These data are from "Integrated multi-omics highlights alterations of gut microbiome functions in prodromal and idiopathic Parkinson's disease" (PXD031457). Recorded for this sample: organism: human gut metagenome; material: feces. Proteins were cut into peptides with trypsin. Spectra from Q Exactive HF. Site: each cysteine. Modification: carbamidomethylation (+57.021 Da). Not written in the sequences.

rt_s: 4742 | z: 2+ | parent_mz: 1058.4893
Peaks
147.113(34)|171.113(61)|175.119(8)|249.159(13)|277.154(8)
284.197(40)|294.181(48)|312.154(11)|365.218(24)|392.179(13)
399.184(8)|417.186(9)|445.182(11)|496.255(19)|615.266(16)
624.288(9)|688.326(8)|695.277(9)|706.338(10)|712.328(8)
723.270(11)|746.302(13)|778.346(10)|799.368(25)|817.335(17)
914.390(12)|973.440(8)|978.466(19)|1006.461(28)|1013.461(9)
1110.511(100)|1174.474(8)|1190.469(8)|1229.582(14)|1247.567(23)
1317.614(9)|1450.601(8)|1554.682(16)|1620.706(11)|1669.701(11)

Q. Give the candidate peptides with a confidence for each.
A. AVLYDGSYHPVDSSEMAFK (99%)

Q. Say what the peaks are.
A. y1 = 147.113, b2 = 171.113, y2-NH3 = 277.154, b3 = 284.197, y2 = 294.181, internal PVD = 312.154, y3 = 365.218, internal LYD = 392.179, internal PVDS = 399.184, internal GSYH = 445.182, y4 = 496.255, y11++ = 624.288, b7-H2O = 688.326, b7 = 706.338, y6 = 712.328, y7 = 799.368, y8 = 914.390, y17++ = 973.440, a9 = 978.466, b9 = 1006.461, y9 = 1013.461, y10 = 1110.511, y11 = 1247.567, b12 = 1317.614, y14 = 1554.682, b15 = 1620.706, y15 = 1669.701